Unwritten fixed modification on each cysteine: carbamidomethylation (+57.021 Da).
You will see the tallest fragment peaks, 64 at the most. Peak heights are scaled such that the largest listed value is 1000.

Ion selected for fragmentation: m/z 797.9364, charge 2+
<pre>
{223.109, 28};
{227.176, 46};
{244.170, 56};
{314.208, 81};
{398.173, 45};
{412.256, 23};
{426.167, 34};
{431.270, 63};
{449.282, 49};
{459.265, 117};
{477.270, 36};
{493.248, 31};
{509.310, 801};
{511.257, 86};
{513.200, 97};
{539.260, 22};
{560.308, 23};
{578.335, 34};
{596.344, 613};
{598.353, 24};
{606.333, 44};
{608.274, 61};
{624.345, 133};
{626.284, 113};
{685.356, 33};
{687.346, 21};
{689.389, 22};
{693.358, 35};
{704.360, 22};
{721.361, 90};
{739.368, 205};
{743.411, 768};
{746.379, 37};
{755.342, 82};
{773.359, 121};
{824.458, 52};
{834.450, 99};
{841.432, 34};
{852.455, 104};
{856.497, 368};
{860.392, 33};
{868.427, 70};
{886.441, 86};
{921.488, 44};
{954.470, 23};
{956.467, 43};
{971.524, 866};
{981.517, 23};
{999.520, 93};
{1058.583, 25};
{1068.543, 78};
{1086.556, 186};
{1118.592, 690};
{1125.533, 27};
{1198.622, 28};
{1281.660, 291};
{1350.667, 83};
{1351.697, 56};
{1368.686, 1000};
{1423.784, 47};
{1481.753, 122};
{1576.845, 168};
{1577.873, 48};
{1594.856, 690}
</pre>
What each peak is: 244.170 y(2); 412.256 y(4); 509.310 y(5); 596.344 y(6); 743.411 y(7); 856.497 y(8); 971.524 y(9); 1118.592 y(10); 1281.660 y(11); 1368.686 y(12); 227.176 b(2); 314.208 b(3); 477.270 b(4); 624.345 b(5); 739.368 b(6); 852.455 b(7); 999.520 b(8); 1086.556 b(9); 1351.697 b(12); 578.335 y(6)-H2O; 1350.667 y(12)-H2O; 459.265 b(4)-H2O; 606.333 b(5)-H2O; 721.361 b(6)-H2O; 834.450 b(7)-H2O; 981.517 b(8)-H2O; 1068.543 b(9)-H2O; 824.458 a(7); 1594.856 prec; 398.173 internal SYF; 426.167 internal YFD; 511.257 internal ISYF; 513.200 internal SYFD
Matches:
  LISYFDLFSPPAPK, probability 0.99
Mods: none | Formula: C79H115N15O20 | Precursor error: +8.8 ppm | Share of listed intensity explained: 83% | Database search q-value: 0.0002 | Organism: Phytophthora nicotianae | Measured neutral mass: 1593.858 Da

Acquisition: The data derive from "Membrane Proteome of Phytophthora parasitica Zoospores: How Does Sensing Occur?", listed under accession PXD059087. The sample is from Phytophthora nicotianae. Sample conditions: material: zoospore flagella membrane fraction; time: zoospore stage; medium: V8 liquid medium, then 2% water agar for 7 days, zoospores released in water; extract: membrane-enriched (Mem-PER), SDS-PAGE gel band in-gel tryptic digest. Proteins were subjected to digestion with trypsin. Instrument used: timsTOF Pro.